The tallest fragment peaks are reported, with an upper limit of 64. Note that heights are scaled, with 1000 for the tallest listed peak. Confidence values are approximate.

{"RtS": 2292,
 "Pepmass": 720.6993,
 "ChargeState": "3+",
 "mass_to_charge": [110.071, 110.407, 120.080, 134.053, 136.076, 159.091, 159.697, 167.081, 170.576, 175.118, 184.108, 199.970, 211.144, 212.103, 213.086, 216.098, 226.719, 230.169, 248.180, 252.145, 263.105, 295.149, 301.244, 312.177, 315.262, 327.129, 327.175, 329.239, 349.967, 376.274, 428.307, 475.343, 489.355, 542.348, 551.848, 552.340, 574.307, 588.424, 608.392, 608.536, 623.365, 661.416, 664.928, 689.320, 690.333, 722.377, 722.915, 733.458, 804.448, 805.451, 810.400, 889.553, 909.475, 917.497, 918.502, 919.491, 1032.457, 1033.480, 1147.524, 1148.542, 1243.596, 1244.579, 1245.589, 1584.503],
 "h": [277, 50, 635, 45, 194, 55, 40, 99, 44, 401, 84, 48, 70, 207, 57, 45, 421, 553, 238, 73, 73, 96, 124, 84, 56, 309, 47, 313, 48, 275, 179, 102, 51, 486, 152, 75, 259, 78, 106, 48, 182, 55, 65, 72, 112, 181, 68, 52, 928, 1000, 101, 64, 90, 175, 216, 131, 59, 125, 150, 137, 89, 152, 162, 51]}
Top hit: (tmt)-VVNFDLPNDIDDYVHR
Confidence in the match: 99%
Mods: a TMT 6/10/11-plex tag on the N-terminus
Molecular formula: C94[13C]4H147N24[15N]O30
Calculated monoisotopic mass: 2159.0850 Da
Error: -4.1 ppm
Cleavages seen: 10 of 15
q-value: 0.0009
Neutral mass: 2159.076 Da
Specificity: one end was not made by the enzyme
Labelled peaks:
* 175.118 = y1
* 312.177 = y2
* 574.307 = y4
* 689.320 = y5
* 1032.457 = y8
* 1243.596 = y10
* 329.239 = b1
* 428.307 = b2
* 542.348 = b3
* 804.448 = b5
* 295.149 = y2-NH3
* 301.244 = a1
* 327.129 = int. PND
* 110.071 = immonium H
* 120.080 = immonium F
* 136.076 = immonium Y
* 230.169 = intact tag

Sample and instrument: The sample material stems from Arabidopsis thaliana. Experimental condition: material: whole seedlings. Proteolysis: trypsin. Acquisition: HCD on Q Exactive.